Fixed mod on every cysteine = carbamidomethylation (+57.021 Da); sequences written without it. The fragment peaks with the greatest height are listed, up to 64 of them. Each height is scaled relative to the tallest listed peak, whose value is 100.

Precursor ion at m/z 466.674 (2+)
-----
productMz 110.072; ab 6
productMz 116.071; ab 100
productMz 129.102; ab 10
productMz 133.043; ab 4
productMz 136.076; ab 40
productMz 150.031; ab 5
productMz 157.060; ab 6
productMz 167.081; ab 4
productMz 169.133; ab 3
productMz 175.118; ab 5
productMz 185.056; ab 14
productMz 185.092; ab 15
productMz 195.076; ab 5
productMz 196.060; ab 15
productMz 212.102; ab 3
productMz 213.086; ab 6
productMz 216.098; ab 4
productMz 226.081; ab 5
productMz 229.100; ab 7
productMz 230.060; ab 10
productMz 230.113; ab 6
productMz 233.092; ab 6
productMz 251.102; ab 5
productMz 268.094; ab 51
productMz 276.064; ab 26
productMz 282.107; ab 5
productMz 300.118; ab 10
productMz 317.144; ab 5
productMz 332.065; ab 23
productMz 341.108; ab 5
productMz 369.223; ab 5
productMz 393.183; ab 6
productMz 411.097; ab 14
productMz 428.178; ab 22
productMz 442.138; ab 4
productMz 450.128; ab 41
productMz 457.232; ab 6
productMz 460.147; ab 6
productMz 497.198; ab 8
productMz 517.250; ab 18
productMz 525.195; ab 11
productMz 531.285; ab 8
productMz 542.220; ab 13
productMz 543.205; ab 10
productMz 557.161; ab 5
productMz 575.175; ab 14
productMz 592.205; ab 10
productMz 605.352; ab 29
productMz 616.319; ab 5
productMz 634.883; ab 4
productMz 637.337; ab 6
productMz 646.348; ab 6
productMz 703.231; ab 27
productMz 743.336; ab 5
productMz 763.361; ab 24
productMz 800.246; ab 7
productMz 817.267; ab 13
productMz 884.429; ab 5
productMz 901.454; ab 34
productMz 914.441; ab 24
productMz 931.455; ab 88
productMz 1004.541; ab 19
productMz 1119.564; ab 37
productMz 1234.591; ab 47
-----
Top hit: CDPSDQNP
Conf.: very high, 99%
Not ruled out: -
Modified residues: only the fixed ones
Matched intensity: 29%
Bond coverage: 5 of 7
Peak assignments: y1 at 116.07; y2 at 230.11; b2 at 276.06; b4 at 460.15; b5 at 575.18; b6 at 703.23; b7 at 817.27; y2-H2O at 212.10; y2-NH3 at 213.09; y5-H2O at 542.22; y5-NH3 at 543.21; b4-H2O at 442.14; b5-H2O at 557.16; b7-NH3 at 800.25; a1 at 133.04; DPS-H2O internal at 282.11; DPS internal at 300.12; PSDQ internal at 428.18

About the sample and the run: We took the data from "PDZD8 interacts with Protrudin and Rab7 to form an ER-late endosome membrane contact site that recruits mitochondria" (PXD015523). The specimen is from Homo sapiens. The proteins were cleaved with trypsin. Acquisition was done on Q Exactive Plus. Multiply charged fragments may be listed at their singly charged m/z, since the data were charge-deconvoluted.